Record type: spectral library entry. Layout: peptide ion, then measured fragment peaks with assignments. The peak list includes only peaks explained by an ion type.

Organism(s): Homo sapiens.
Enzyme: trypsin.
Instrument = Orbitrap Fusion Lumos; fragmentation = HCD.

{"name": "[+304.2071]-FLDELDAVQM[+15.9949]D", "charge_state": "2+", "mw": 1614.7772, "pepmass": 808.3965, "masses": [120.081, 217.082, 228.134, 229.118, 245.077, 263.070, 276.101, 281.080, 305.215, 340.150, 358.161, 391.128, 392.112, 409.139, 424.288, 452.284, 473.188, 537.372, 565.368, 680.394, 894.527, 922.521, 1019.538, 1037.548, 1080.590, 1090.574, 1108.585, 1179.658, 1207.652, 1335.713], "heights": [5, 24, 4, 11, 5, 4, 6, 43, 5, 3, 5, 48, 17, 13, 6, 27, 3, 3, 25, 49, 5, 21, 3, 100, 7, 2, 84, 8, 22, 3], "label": ["F immonium", "y2-CH4SO", "VQ internal", "LD internal", "DE internal", "y2-H2O", "QM[+15.9949] internal", "y2", "cleaved tag", "LDE-H2O internal", "LDE internal", "y3-H2O", "y3-NH3", "y3", "a1", "b1", "DELD internal", "a2", "b2", "b3", "a5", "b5", "b6-H2O", "b6", "a7", "b7-H2O", "b7", "a8", "b8", "b9"]}
Confidence in the match: 99%